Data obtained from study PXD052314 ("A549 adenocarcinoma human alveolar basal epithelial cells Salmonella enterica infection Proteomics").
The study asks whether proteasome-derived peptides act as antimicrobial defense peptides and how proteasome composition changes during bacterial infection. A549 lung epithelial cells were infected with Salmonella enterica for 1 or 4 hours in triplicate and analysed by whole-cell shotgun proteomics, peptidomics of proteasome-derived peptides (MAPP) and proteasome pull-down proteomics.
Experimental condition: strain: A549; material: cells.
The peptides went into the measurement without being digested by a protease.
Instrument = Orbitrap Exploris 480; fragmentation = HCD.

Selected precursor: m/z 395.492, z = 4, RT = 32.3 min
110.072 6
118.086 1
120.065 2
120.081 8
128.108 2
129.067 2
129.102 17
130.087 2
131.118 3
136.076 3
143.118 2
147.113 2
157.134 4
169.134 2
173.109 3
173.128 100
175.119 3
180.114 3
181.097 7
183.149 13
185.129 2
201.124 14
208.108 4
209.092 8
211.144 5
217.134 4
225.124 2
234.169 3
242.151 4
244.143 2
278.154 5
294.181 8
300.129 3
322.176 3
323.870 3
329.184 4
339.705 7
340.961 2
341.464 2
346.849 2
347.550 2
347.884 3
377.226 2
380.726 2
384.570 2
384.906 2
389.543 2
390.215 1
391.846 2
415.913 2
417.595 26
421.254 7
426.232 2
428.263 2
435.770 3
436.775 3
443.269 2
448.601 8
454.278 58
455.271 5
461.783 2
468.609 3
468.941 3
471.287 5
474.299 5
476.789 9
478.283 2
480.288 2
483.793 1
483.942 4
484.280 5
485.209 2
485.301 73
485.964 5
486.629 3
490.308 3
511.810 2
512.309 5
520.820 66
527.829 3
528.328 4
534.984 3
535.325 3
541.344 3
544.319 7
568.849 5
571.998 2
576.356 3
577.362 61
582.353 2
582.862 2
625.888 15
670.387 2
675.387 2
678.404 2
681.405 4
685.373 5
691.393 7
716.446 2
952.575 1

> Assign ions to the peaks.
y1 +V at 118.086, y4 +TRV at 474.299, y6 +NK at 716.446, y7(2+) +R at 436.775, y8(2+) +P at 485.301, y8(3+) at 323.870, y9(2+) +A at 520.820, y9(3+) at 347.550, y10(2+) +L at 577.362, y11(2+) +P at 625.888, y11(3+) at 417.595, b2 +SL at 201.124, b3 +Q at 329.184, b4 +P at 426.232, y7-17(2+) at 428.263, y8-17 at 952.575, y8-17(2+) at 476.789, y9-18(2+) at 511.810, y9-17(2+) at 512.309, y10-17(2+) at 568.849, y12-17(2+) at 681.405, b10-18(2+) at 544.319, a2 at 173.128, int. LA-28 at 157.134, int. PL-28 at 183.149, int. LA at 185.129, int. PL at 211.144, int. LQ at 242.151

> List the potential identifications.
SLQPLAPRNKTRVV
P(correct): 99%

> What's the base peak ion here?
The annotation at m/z 173.128 is a2, which stands for the first 2 residues (SL), charge 1+, minus CO.